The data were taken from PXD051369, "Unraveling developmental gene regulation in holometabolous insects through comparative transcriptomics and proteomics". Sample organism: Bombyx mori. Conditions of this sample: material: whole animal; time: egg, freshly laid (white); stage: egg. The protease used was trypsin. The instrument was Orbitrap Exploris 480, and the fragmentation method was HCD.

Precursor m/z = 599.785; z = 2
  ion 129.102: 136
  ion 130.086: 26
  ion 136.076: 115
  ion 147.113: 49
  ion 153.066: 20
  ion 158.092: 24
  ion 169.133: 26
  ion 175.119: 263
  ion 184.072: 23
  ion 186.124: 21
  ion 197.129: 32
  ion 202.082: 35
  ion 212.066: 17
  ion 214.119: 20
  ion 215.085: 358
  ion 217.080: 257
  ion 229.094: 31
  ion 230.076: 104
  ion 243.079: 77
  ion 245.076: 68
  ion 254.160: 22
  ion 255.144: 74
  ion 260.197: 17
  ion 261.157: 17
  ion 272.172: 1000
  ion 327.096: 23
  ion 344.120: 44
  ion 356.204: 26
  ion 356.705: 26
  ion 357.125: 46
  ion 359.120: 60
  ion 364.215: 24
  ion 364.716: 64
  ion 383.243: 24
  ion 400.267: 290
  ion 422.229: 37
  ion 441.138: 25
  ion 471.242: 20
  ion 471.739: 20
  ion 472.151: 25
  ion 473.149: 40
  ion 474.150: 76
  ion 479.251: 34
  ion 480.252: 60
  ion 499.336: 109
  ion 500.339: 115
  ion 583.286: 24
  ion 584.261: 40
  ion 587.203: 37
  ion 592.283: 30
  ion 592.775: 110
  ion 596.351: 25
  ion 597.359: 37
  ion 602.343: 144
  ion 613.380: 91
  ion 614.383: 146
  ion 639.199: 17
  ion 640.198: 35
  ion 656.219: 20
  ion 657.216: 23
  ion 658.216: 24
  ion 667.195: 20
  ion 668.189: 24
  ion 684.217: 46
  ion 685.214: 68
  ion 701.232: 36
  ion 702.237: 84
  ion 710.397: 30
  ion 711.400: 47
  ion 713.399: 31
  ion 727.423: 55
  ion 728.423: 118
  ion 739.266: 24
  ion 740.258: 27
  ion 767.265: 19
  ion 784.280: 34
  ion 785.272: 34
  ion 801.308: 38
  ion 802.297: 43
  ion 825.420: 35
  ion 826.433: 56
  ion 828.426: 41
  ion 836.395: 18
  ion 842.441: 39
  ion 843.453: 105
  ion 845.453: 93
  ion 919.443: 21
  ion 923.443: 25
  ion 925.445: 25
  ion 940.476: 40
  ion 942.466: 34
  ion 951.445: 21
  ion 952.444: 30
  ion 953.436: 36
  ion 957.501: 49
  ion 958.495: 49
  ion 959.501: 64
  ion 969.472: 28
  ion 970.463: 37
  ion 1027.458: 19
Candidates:
1. C(+39.99)VNDNNVKPR, probability 0.75
2. something unlisted, probability 0.25
Neutral mass: 1197.555 Da
What each peak is:
* 175.119 = y1 +R
* 272.172 = y2 +P
* 400.267 = y3 +K
* 499.336 = y4 +V
* 613.380 = y5 +N
* 727.423 = y6 +N
* 364.215 = y6 2+
* 842.441 = y7 +D
* 243.079 = b2 +C(+39.99)V
* 357.125 = b3 +N
* 472.151 = b4 +D
* 158.092 = y1-NH3
* 254.160 = y2-H2O
* 255.144 = y2-NH3
* 383.243 = y3-NH3
* 596.351 = y5-NH3
* 710.397 = y6-NH3
* 825.420 = y7-NH3
* 215.085 = a2
* 186.124 = int VN-CO
* 202.082 = int ND-CO
* 214.119 = int VN
* 229.094 = int NN
* 230.076 = int ND
* 344.120 = int NDN